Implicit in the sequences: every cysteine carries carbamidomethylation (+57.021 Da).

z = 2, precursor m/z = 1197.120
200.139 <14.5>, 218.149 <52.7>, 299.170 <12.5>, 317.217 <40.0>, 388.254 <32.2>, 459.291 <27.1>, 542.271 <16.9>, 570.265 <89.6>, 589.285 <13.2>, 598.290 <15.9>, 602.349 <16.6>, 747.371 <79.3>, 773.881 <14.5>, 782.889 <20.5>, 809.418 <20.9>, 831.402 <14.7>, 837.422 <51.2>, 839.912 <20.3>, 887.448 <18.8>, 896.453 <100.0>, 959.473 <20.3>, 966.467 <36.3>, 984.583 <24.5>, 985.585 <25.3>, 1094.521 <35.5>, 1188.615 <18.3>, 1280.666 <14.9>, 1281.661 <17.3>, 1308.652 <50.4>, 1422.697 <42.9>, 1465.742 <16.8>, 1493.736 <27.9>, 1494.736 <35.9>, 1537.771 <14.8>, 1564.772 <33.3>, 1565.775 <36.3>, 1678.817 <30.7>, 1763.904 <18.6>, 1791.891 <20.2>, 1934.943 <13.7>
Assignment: RYSYPGIEQTLNAANLE[+14.0157]AAVAK
Match probability: 90%
Mods: methylation on E17 | Calculated mass: 2392.2387 Da | Matched intensity: 90% | Bonds covered: 14 of 21 | From protein: RagB/SusD domain protein (Fjoh_0404, A5FMX2) | Precursor neutral mass: 2392.225 Da | Order not shown by the fragments: R1-Y4, P5-I7, T10-L11, A21-K22
Ions assigned: 218.149 [y2]; 317.217 [y3]; 388.254 [y4]; 459.291 [y5]; 602.349 [y6]; 570.265 [b4]; 837.422 [b7]; 966.467 [b8]; 1094.521 [b9]; 1308.652 [b11]; 1422.697 [b12]; 1493.736 [b13]; 747.371 [b13²⁺]; 1564.772 [b14]; 782.889 [b14²⁺]; 1678.817 [b15]; 839.912 [b15²⁺]; 1791.891 [b16]; 896.453 [b16²⁺]; 1934.943 [b17]; 200.139 [y2-H2O]; 773.881 [b14-H2O²⁺]; 831.402 [b15-NH3²⁺]; 887.448 [b16-H2O²⁺]; 959.473 [b17-NH3²⁺]; 542.271 [a4]; 1280.666 [a11]; 1465.742 [a13]; 1763.904 [a16]; 1188.615 [precursor-NH3²⁺]; 299.170 [LNA internal]; 1281.661 [a11+i]; 1494.736 [b13+i]; 1565.775 [b14+i]

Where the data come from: The sample comes from Flavobacterium johnsoniae UW101. The digest was prepared with trypsin. The spectra were recorded on Orbitrap Fusion Lumos.